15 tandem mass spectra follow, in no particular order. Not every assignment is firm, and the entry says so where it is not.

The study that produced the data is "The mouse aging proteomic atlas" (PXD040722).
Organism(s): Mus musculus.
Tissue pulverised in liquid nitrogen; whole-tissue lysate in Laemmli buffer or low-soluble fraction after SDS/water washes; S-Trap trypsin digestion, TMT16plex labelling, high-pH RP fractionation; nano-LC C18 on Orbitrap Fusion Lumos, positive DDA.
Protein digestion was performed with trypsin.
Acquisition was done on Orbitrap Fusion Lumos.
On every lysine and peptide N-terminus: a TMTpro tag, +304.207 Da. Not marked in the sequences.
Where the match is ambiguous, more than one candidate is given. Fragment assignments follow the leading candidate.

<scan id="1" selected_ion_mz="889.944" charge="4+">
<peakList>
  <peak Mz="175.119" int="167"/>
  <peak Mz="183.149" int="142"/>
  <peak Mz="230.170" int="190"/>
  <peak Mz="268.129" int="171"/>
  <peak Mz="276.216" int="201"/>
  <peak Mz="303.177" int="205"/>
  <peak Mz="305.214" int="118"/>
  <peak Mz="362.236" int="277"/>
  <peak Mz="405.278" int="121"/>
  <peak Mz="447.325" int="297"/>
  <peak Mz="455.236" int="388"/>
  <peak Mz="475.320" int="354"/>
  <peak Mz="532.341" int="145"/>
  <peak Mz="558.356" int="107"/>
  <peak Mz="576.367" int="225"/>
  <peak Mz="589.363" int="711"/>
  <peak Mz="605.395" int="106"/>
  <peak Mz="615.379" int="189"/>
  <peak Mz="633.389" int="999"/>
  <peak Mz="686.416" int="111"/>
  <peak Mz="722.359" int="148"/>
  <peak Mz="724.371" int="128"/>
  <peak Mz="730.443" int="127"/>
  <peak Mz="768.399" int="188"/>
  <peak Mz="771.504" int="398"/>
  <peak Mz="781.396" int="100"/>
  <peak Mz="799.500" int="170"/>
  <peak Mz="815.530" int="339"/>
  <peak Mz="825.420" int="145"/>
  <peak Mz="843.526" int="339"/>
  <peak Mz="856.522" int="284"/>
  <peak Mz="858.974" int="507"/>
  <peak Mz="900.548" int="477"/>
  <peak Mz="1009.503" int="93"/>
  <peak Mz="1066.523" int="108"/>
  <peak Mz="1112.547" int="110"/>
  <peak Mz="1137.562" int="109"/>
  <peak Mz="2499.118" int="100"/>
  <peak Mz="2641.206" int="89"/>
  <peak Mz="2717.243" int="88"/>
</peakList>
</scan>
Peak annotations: no assignments
Candidates: none found

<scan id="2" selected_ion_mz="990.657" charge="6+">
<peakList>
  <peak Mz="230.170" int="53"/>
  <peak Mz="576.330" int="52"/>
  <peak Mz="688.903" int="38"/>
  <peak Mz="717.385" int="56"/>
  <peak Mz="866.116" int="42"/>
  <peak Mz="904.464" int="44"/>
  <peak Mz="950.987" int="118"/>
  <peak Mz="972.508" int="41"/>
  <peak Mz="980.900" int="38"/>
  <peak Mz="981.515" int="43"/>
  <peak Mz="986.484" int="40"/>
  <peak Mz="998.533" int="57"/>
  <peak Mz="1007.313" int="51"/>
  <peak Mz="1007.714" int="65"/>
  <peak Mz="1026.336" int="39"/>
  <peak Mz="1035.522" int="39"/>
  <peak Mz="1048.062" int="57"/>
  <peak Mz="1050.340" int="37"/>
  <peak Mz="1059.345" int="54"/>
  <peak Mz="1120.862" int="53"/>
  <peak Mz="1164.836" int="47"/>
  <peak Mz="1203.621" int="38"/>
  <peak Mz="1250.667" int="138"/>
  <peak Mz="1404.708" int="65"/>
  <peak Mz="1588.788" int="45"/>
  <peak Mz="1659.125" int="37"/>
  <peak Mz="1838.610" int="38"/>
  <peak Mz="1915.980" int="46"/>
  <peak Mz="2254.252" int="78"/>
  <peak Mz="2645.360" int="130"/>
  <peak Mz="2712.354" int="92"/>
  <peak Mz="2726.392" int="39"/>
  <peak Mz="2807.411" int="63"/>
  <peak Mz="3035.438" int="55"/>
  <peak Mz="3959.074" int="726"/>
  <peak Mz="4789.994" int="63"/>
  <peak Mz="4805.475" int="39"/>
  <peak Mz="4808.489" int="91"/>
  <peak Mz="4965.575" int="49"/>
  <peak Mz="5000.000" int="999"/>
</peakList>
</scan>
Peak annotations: no assignments
Candidates: unknown

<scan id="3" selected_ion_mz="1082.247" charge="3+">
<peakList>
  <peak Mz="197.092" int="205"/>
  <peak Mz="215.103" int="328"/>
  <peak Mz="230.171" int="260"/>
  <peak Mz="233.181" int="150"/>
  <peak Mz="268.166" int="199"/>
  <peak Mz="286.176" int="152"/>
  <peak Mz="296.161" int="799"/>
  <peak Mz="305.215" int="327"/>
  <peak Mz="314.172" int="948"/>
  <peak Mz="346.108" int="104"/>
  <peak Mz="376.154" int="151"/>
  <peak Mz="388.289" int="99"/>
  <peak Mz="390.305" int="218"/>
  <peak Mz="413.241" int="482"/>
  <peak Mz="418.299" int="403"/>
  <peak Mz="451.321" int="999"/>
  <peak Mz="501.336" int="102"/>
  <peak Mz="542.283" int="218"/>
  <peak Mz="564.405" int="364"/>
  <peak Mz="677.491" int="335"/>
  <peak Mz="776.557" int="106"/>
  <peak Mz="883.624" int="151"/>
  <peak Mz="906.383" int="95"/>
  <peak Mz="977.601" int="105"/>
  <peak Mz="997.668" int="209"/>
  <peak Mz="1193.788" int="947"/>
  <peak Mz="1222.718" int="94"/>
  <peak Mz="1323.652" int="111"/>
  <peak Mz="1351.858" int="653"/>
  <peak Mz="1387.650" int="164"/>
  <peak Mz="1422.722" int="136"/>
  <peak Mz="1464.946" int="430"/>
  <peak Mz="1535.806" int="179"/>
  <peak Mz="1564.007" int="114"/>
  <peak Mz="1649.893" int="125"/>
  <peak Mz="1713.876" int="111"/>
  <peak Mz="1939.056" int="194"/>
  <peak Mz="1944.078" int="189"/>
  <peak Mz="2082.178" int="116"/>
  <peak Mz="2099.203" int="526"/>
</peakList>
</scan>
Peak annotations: no assignments
Candidates: none found

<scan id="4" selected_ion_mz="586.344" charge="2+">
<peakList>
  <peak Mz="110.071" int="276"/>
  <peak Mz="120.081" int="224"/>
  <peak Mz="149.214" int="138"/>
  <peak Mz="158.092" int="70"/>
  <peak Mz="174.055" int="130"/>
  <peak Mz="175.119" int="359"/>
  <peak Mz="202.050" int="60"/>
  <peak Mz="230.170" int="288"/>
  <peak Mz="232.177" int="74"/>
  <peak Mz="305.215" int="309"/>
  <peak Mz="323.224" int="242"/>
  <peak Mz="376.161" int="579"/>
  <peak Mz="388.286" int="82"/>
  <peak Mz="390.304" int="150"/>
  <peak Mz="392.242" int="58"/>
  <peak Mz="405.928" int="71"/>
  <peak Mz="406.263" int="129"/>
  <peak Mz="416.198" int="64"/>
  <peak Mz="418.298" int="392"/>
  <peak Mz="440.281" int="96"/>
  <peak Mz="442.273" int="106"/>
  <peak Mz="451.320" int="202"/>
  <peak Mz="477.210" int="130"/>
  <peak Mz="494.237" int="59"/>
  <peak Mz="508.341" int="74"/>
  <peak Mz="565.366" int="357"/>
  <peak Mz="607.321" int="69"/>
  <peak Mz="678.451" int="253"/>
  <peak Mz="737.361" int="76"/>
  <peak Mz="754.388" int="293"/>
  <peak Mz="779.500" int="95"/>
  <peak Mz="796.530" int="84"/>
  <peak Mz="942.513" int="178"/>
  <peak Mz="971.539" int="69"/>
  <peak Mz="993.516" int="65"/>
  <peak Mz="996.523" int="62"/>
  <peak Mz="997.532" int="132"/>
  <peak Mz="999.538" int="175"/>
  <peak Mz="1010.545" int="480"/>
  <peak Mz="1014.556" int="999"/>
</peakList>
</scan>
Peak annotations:
y1 +R	175.119
y4 +TMS	494.237
y5 +I	607.321
y6 +F	754.388
b1 +L	418.298
b2 +F	565.366
b3 +I	678.451
b4 +T	779.500
y1-NH3	158.092
y3-NH3	376.161
y4-NH3	477.210
y6-NH3	737.361
a1	390.304
immonium F	120.081
whole tag	305.215
Candidates:
1. LFITMSR (80%)

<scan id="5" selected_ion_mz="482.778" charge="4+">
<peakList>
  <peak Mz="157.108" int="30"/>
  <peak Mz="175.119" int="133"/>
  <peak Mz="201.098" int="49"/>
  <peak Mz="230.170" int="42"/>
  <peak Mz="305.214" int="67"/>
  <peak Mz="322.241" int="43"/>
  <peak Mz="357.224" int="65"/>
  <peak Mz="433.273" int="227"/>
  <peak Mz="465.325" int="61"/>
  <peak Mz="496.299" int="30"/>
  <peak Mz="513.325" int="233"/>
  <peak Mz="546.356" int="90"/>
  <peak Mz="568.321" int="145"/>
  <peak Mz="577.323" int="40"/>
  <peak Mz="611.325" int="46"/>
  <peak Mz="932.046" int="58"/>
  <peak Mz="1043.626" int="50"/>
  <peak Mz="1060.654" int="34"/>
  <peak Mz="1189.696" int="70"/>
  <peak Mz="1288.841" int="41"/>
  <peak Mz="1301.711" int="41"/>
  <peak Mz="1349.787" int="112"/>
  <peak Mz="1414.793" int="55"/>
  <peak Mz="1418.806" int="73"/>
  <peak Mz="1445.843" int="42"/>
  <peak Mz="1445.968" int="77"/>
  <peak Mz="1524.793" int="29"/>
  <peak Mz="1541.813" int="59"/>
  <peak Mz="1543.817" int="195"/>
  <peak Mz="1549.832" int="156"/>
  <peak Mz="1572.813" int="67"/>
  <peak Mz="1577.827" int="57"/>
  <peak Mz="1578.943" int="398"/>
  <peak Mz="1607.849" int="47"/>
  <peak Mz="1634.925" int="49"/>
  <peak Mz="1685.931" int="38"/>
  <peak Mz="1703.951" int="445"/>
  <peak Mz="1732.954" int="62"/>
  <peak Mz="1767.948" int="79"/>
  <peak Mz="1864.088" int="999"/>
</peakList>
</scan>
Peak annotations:
y1 +R	175.119
y4 +RVM[Oxidation]	577.323
b1 +Q	433.273
b2 +L	546.356
y1-H2O	157.108
y3-CH4SO	357.224
y4-CH4SO	513.325
y6-CH4SO	1060.654
y7-CH4SO	1189.696
whole tag	305.214
Candidates:
1. QLEEKDRVM[Oxidation]R (75%)

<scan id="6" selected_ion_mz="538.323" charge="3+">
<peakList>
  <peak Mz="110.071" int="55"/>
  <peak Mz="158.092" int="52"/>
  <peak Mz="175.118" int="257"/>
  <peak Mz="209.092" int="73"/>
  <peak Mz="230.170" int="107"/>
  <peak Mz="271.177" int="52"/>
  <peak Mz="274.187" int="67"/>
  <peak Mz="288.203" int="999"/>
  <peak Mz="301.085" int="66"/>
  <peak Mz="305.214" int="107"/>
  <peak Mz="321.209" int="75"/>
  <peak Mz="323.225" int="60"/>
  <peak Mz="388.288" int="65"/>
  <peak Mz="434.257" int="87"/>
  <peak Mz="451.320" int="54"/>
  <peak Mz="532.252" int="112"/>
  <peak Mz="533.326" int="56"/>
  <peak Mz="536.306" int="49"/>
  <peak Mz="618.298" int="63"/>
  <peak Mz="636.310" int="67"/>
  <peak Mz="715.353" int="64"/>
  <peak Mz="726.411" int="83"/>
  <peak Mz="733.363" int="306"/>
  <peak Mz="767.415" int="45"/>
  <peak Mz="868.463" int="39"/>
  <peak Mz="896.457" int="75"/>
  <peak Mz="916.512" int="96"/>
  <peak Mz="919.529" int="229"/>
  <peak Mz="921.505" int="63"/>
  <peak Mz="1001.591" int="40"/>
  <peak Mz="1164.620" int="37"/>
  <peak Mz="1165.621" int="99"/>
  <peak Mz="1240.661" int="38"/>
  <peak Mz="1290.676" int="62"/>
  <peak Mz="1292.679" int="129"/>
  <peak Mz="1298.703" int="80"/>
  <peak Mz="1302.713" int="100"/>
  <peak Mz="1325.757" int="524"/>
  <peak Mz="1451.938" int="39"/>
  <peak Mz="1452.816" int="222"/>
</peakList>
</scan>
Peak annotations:
y1 +R	175.118
y2 +L	288.203
b1 +E	434.257
b2 +V	533.326
b7	1325.757
y1-NH3	158.092
y2-NH3	271.177
whole tag	305.214
Candidates:
1. EVSKTGDLR (65%)

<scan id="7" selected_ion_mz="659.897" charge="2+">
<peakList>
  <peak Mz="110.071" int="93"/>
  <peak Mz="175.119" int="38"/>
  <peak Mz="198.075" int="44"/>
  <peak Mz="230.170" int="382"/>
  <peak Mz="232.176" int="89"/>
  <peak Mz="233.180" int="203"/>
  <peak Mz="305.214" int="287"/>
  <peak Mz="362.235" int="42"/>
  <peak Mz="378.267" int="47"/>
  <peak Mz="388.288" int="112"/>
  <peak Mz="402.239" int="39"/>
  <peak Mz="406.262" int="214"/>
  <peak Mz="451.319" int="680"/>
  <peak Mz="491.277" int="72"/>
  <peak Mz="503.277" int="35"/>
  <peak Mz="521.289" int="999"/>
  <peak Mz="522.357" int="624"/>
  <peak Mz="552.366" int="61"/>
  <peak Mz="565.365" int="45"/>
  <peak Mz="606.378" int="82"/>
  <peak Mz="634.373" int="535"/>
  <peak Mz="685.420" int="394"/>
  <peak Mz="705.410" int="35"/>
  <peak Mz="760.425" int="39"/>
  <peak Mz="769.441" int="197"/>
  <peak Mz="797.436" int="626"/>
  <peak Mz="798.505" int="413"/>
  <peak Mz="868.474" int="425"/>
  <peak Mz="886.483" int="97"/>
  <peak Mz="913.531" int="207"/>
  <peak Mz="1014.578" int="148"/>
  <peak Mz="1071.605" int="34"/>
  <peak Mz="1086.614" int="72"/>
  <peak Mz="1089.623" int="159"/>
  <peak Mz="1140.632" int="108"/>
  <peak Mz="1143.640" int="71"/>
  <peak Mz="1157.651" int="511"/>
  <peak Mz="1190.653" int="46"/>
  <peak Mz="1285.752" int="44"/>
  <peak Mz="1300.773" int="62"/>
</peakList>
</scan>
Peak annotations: no assignments
Candidates: unknown

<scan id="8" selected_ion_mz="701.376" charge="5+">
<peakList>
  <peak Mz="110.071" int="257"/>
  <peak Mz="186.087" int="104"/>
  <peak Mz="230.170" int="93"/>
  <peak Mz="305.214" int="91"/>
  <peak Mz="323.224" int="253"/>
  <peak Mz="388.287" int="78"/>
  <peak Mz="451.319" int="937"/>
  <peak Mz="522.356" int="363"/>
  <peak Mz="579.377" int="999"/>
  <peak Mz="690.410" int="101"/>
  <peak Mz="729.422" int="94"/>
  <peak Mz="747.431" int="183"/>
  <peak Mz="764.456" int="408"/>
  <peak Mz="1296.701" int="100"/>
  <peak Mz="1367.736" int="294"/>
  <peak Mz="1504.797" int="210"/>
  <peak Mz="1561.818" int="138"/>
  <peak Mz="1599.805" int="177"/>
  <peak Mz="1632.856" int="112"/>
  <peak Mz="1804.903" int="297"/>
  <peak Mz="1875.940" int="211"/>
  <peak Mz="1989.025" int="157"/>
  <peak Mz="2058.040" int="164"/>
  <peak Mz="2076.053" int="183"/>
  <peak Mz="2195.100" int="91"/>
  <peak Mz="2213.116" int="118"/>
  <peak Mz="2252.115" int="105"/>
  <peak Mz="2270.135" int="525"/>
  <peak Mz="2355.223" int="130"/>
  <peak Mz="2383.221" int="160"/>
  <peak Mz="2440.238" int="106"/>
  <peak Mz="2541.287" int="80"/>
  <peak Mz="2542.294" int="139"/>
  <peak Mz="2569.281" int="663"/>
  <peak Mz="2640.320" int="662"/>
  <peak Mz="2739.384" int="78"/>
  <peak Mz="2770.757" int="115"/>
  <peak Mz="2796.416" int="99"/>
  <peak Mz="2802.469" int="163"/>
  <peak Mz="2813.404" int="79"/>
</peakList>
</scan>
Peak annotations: no assignments
Candidates: no confident match

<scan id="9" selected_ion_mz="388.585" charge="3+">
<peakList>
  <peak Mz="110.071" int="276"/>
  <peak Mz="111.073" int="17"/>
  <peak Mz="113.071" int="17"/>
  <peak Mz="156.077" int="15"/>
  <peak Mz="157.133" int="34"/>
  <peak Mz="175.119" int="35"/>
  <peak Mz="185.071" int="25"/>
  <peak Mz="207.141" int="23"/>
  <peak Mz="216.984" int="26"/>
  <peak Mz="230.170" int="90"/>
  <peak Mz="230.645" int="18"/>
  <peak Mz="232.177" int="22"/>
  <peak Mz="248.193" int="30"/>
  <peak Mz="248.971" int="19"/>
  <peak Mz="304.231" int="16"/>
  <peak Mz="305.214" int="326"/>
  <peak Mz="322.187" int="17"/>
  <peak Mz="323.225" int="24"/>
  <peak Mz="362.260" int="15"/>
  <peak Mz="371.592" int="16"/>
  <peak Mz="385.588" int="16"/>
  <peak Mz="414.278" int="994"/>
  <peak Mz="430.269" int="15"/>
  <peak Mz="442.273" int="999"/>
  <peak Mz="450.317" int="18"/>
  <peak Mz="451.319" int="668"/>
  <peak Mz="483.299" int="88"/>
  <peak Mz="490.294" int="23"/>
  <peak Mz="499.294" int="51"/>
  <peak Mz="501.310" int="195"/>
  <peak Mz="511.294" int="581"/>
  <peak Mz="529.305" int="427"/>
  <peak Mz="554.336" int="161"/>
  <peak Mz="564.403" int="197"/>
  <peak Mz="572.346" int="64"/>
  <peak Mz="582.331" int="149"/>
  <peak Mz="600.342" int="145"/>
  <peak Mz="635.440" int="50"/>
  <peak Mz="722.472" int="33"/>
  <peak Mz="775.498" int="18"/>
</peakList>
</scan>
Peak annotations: no assignments
Candidates: not identified

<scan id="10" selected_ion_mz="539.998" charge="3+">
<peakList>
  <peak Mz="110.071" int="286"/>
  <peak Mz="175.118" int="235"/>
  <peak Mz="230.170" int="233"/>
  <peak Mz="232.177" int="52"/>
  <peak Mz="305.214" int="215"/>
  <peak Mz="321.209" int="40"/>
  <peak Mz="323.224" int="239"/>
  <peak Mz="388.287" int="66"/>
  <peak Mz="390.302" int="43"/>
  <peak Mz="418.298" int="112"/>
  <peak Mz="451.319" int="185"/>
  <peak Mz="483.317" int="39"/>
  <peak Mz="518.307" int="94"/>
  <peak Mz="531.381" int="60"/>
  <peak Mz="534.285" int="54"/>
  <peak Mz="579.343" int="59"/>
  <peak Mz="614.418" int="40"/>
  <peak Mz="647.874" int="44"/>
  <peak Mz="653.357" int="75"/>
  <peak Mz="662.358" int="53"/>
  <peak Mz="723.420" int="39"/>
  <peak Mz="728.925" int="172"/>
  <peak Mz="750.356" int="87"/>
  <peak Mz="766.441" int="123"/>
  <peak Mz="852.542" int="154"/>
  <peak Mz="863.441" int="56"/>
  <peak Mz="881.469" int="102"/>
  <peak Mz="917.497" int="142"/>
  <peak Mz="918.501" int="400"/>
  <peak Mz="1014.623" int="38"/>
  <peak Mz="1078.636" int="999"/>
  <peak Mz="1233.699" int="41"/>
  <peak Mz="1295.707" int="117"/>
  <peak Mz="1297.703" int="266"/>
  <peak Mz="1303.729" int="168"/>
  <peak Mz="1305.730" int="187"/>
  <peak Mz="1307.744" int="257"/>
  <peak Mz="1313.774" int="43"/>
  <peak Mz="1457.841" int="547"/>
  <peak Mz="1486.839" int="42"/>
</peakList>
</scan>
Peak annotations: no assignments
Candidates: no confident match

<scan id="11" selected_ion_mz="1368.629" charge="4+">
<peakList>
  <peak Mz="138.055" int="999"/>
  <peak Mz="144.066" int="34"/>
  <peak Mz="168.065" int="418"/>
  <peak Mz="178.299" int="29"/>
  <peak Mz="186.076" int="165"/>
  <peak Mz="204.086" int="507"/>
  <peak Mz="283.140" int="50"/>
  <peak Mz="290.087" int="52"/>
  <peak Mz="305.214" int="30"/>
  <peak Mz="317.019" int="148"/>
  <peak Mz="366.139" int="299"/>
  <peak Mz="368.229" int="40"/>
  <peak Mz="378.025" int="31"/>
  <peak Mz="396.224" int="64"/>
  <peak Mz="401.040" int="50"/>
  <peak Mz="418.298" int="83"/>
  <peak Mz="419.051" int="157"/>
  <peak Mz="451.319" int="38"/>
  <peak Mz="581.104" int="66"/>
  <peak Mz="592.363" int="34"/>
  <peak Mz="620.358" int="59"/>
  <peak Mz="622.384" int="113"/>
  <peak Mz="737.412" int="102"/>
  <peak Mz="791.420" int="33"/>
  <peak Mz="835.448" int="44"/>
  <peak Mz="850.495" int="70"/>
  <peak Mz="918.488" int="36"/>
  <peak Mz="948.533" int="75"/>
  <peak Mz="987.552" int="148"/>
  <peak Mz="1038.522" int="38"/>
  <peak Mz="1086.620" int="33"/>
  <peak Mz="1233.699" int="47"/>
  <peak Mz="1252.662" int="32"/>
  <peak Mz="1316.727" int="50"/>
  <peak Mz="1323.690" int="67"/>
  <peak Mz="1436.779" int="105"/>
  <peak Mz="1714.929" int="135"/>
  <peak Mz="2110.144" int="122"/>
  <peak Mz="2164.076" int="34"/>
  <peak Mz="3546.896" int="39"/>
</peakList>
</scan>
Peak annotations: no assignments
Candidates: no reliable match

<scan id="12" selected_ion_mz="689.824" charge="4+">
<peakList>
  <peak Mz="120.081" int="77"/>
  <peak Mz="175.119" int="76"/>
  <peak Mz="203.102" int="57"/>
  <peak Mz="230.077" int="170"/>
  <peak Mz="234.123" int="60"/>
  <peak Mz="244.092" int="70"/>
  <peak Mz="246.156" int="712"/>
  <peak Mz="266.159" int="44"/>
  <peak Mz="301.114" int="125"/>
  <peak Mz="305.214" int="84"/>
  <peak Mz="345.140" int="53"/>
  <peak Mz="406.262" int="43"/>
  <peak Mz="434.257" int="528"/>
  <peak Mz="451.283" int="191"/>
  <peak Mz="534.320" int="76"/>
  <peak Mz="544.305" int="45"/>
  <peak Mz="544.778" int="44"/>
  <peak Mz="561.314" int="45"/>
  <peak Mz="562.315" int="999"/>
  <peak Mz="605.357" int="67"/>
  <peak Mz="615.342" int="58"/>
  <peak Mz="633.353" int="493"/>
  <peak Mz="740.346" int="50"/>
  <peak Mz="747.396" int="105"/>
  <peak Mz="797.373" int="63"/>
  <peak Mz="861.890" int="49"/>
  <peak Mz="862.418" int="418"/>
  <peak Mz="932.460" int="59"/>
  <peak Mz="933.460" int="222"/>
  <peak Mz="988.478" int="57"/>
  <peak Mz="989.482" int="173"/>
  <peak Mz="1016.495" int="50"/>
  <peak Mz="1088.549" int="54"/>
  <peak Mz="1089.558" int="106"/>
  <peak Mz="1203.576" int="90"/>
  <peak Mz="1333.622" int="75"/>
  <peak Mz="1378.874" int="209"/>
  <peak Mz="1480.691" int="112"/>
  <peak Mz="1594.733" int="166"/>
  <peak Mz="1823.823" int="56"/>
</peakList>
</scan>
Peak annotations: no assignments
Candidates: no confident match

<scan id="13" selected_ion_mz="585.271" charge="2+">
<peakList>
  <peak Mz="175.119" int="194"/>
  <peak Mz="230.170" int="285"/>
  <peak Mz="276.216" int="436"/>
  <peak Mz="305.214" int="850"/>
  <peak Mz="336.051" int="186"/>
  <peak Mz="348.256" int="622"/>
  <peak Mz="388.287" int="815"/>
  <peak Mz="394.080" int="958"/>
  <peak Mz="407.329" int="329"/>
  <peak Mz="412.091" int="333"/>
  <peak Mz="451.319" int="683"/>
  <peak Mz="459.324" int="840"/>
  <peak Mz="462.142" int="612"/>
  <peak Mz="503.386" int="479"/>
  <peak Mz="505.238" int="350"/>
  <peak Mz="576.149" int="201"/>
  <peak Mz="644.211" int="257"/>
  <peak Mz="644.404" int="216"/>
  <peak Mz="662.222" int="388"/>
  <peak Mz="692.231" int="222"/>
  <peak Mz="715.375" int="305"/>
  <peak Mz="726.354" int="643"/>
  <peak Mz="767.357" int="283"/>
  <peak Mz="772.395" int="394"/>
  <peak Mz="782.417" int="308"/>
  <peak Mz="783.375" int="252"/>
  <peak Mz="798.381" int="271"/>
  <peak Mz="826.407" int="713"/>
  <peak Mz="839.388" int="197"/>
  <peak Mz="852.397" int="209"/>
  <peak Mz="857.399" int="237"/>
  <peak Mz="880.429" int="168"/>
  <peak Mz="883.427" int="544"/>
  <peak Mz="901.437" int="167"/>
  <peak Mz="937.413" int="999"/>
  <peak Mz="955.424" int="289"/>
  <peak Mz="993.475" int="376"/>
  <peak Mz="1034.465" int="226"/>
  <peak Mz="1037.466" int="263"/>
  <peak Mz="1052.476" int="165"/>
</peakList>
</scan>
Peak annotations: no assignments
Candidates: not identified

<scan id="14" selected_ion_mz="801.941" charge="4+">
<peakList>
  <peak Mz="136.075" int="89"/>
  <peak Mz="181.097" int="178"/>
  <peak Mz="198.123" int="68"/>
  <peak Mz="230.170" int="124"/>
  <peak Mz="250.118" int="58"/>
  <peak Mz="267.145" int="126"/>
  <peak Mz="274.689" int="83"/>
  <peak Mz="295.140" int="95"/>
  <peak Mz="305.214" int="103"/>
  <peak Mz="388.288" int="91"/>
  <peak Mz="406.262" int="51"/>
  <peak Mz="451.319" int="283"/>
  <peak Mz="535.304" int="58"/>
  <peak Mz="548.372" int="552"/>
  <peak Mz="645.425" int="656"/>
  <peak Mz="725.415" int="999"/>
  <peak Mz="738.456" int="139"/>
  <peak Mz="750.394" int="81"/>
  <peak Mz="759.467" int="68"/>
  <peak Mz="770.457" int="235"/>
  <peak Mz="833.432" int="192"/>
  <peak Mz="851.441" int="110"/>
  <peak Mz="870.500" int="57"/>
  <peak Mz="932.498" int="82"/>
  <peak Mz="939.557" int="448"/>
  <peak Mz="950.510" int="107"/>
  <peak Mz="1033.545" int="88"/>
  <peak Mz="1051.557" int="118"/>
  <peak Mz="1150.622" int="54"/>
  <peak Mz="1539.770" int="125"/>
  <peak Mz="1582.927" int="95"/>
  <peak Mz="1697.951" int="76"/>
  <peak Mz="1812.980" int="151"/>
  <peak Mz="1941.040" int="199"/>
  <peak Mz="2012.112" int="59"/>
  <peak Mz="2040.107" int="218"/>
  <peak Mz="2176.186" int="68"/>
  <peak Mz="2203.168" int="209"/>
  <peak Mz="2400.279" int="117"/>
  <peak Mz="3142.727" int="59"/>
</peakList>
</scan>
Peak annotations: no assignments
Candidates: unidentified

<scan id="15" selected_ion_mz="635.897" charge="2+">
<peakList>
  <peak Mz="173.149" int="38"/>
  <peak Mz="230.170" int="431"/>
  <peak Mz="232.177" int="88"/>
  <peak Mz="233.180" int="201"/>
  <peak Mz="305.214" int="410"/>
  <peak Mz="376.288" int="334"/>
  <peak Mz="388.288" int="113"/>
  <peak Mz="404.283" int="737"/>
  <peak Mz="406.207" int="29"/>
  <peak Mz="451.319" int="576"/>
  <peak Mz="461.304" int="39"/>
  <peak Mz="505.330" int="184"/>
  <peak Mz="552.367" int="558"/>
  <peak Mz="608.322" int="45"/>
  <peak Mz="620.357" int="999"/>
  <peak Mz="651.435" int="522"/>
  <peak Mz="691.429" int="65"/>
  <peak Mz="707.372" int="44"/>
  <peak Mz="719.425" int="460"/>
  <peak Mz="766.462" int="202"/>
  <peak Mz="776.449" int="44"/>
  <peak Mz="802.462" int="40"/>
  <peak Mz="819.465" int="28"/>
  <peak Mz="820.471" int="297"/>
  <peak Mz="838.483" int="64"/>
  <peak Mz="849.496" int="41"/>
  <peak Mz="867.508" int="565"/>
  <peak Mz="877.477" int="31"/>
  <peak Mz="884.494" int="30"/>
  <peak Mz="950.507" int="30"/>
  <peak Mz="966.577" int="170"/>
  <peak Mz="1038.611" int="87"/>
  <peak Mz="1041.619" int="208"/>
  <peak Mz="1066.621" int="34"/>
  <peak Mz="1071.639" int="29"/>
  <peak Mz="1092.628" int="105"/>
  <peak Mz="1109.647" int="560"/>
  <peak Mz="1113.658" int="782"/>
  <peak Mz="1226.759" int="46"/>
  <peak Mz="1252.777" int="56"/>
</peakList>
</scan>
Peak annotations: no assignments
Candidates: not identified